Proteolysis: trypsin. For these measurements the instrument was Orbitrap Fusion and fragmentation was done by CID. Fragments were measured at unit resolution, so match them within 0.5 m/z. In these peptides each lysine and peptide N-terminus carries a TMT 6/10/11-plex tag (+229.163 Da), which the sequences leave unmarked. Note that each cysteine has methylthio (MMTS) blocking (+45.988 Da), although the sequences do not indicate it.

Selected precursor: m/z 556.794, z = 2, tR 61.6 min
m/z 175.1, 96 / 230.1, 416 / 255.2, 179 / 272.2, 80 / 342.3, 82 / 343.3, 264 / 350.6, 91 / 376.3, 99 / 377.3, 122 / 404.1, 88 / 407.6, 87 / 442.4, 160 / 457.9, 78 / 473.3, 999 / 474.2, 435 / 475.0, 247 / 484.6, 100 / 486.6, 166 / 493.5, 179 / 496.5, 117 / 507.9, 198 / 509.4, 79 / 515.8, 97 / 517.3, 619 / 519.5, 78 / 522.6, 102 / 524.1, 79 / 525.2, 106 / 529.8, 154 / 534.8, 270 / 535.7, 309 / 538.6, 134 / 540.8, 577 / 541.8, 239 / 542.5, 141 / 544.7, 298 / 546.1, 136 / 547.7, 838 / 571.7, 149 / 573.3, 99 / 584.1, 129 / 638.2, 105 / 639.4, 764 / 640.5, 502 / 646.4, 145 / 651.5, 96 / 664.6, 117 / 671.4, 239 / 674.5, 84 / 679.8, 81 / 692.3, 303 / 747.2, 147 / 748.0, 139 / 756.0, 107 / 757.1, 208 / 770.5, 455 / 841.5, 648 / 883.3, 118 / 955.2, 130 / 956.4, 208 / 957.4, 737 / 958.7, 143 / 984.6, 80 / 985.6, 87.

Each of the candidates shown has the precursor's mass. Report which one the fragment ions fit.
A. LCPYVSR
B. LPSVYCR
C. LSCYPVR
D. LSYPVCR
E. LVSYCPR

Answer: E

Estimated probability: 98%
Peak assignments: prec-18^2+ (547.7); b5 (841.5); y6 (770.5); b4 (692.3); b1 (343.3); y5 (671.4); y2-17 (255.2); b2 (442.4); y1 (175.1); b4-18 (674.5); y2 (272.2)